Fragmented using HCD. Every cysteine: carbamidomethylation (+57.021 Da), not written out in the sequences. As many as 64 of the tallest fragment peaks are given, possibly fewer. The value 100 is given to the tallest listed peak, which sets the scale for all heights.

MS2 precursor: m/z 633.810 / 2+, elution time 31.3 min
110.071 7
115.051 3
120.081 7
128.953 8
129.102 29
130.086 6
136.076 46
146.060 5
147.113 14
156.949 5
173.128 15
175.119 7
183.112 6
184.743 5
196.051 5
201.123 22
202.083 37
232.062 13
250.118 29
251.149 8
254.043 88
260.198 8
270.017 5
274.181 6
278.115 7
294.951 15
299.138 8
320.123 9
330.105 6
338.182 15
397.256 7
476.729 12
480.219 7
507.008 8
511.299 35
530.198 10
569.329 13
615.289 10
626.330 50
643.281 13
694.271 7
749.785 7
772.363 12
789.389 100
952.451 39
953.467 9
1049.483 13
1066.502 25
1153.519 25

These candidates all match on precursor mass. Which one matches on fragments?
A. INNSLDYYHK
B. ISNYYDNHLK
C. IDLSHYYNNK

Best fit: B
Count the b and y ions that match: 2 for A, 11 for B and 2 for C.

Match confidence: 99%
Fragment ions: 110.071 (Imm-H), 129.102 (y1-H2O), 130.086 (y1-NH3), 136.076 (Imm-Y), 147.113 (y1), 173.128 (a2), 183.112 (b2-H2O), 201.123 (b2), 202.083 (int SN), 250.118 (int NY-CO), 251.149 (int HL), 260.198 (y2), 278.115 (int NY), 397.256 (y3), 476.729 (y7²⁺), 480.219 (int DNHL), 511.299 (y4), 530.198 (int YDNH), 626.330 (y5), 772.363 (y6-NH3), 789.389 (y6), 952.451 (y7), 1066.502 (y8), 1153.519 (y9)